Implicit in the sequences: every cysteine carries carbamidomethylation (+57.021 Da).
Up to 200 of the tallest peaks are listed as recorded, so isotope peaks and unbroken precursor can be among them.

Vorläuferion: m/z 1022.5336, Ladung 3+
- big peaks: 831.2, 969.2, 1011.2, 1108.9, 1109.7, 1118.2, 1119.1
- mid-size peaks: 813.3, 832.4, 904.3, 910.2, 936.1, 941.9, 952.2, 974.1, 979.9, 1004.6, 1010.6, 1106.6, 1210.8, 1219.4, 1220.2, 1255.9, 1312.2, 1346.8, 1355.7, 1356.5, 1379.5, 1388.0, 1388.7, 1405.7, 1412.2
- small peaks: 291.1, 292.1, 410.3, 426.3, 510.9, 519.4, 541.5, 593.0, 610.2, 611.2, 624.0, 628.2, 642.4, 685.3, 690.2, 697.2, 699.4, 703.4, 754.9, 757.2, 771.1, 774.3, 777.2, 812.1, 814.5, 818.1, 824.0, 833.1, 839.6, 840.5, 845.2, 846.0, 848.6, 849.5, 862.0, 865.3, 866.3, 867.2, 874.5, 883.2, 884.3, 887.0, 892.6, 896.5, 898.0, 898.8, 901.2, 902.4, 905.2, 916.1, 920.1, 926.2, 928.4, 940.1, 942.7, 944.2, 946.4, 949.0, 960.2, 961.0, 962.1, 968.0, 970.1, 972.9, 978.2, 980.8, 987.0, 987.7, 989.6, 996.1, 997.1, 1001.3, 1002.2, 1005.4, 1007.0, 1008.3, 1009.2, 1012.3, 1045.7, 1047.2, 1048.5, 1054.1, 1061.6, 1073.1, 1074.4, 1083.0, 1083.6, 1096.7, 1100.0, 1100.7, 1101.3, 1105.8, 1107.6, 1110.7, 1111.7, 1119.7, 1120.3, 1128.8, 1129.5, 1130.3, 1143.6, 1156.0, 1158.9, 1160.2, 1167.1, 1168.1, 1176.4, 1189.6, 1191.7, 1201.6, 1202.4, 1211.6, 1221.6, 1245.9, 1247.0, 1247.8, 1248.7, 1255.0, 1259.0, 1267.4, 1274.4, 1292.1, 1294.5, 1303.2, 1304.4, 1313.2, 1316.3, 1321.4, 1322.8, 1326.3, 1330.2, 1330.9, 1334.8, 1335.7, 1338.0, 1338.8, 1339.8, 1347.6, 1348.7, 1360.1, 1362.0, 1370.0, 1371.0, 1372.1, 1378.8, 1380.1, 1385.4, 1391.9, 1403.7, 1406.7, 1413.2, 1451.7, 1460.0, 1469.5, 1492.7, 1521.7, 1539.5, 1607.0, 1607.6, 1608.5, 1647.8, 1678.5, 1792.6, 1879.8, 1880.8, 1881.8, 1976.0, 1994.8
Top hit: ELISNASDALDKIRYESLTDPSKLDSGK
Probability correct: 99%
Modified residues: none
Mass error: +7.3 ppm
Explained intensity: 40%
Bonds covered: 13 of 27
Identified fragments: 519.4 y5; 831.2 y8; 946.4 y9; 848.6 y15^2; 969.2 y17^2; 1219.4 y22^2; 1312.2 y24^2; 1355.7 y25^2; 904.3 y25^3; 1412.2 y26^2; 941.9 y26^3; 979.9 y27^3; 628.2 b6; 1129.5 b11; 910.2 b16^2; 1118.2 b20^2; 1330.9 b24^2; 1388.7 b25^2; 1346.8 y25-H2O^2; 936.1 y26-H2O^3; 1108.9 b20-H2O^2; 813.3 b8-NH3 or y8-H2O; 974.1 b27^3 or y27-NH3^3; 1130.3 b11 13C

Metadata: organism=Homo sapiens. Sample conditions: material: cultured cells; health: colorectal cancer; mixed cell lines: SW480 (non-metastatic) and SW620 (metastatic). Peptides were produced with trypsin as the protease. Measured on LTQ Orbitrap Velos. Fragments were measured at unit resolution, so match them within 0.5 m/z.